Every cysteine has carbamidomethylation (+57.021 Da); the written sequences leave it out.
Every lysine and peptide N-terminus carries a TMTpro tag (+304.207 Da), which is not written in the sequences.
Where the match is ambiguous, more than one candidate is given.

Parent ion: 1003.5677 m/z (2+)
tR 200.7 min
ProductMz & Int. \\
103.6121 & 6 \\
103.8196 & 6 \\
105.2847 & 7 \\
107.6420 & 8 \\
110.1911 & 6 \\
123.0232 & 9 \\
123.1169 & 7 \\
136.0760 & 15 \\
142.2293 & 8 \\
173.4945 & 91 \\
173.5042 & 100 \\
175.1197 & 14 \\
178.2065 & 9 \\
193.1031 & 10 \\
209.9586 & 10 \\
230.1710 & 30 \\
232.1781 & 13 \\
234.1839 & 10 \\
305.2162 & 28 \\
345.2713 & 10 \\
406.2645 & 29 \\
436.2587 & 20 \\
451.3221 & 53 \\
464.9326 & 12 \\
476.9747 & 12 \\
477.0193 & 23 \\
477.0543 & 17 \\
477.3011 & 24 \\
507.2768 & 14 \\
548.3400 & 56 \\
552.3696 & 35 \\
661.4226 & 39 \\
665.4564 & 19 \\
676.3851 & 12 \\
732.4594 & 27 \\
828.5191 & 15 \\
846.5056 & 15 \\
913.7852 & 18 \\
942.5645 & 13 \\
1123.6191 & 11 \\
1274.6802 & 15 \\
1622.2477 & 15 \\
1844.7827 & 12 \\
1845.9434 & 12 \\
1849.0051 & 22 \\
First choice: TAAIANSMNYLTK
How sure: confident
Next best: none found
Modified residues: only the fixed ones
Calculated monoisotopic mass: 2005.1163 Da
Backbone bonds with an ion: 11 of 12
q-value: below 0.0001
Source protein: UDP-glucose:glycoprotein glucosyltransferase 1 (Uggt1, Q6P5E4)
Species: Mus musculus
Neutral mass: 2005.121 Da
Stretches of unproven order: S7-M8
Annotated peaks: 548.3400 (b3+) | 451.3221 (y1+) | 661.4226 (b4+) | 552.3696 (y2+) | 406.2645 (b1+) | 305.2162 (cleaved tag) | 732.4594 (b5+) | 477.3011 (b2+) | 665.4564 (y3+) | 846.5056 (b6+) | 828.5191 (y4+) | 136.0760 (immonium Y) | 1274.6802 (y8+) | 942.5645 (y5+)

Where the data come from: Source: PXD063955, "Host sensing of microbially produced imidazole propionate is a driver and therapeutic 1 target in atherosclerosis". The sample originates from Mus musculus. Proteins were proteolysed with trypsin. Fragmentation: HCD; instrument: Orbitrap Fusion.